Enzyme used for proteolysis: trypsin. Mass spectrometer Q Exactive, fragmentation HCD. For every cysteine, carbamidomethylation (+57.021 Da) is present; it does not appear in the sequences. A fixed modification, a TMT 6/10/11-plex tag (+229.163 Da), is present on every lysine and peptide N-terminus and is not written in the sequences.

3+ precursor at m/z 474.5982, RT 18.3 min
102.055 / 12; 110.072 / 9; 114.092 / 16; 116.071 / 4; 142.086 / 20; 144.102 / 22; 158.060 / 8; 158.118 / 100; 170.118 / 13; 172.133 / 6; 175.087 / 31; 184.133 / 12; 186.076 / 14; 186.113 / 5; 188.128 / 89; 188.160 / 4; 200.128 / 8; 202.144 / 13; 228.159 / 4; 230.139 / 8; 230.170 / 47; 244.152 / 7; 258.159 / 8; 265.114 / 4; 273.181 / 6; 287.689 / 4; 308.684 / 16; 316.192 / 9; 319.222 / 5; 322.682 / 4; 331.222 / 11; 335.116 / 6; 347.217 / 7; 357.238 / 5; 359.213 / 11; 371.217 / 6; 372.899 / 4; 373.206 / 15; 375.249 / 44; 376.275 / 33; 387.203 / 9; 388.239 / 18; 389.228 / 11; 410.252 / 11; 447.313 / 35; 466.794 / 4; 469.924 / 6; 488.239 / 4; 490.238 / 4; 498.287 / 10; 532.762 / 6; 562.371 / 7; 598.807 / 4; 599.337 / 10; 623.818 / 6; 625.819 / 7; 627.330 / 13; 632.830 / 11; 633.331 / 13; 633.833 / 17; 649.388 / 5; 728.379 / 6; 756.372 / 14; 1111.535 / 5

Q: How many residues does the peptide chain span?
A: Residues: 7.

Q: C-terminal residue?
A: The residue is lysine (K).

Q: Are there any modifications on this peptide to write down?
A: Yes. Modification list: oxidation on W5.

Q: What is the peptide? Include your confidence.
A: EREEW[+15.9949]AK (probable, 90%)

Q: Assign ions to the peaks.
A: whole tag at 230.17 | y2 at 447.31 | y1 at 376.28 | b4-NH3 at 756.37 | b3-NH3 at 627.33 | E immonium at 102.06 | b1 at 359.21 | b2-NH3 at 498.29 | b4 2+ at 387.20 | b2 2+ at 258.16 | y3 at 649.39 | b3 2+ at 322.68 | b5 2+ at 488.24

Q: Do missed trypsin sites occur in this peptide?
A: n = 1; after R2.

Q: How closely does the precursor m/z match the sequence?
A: Theory gives m/z 474.5978; the error is then +0.8 ppm.

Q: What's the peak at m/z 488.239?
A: Ion: b5 2+. m/z: 488.239. Corresponds to the first 5 residues (EREEW), charge 2+.

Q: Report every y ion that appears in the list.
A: y1, y2 and y3.